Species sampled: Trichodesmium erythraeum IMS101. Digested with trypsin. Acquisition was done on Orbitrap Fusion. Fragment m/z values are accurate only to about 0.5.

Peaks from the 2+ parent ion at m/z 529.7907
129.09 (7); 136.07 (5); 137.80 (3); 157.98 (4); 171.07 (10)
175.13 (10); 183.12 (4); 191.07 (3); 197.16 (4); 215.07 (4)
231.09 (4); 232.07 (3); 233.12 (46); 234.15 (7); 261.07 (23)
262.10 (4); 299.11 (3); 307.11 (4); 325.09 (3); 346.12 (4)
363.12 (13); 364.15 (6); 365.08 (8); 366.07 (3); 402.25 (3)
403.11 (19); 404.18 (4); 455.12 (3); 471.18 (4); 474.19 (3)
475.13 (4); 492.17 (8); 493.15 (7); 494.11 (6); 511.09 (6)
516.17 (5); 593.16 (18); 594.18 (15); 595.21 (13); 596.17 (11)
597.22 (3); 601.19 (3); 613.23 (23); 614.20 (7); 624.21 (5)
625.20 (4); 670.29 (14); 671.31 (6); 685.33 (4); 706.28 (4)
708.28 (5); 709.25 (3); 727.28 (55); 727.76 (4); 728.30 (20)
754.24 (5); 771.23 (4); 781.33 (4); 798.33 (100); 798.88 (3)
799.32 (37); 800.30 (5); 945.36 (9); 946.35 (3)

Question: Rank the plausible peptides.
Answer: {"LFAGGPIGNGR": "very strong"}

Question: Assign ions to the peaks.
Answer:
y1+ +R	175.13
y2+ +G	232.07
y3+ +N	346.12
y4+ +G	403.11
y5+ +I	516.17
y6+ +P	613.23
y6++	307.11
y7+ +G	670.29
y8+ +G	727.28
y9+ +A	798.33
y10+ +F	945.36
b2+ +LF	261.07
y1-NH3+	157.98
y2-NH3+	215.07
y9-NH3+	781.33
a2+	233.12
a8+	685.33
y4+ isotope	404.18
y6+ isotope	614.20
y7+ isotope	671.31
y10+ isotope	946.35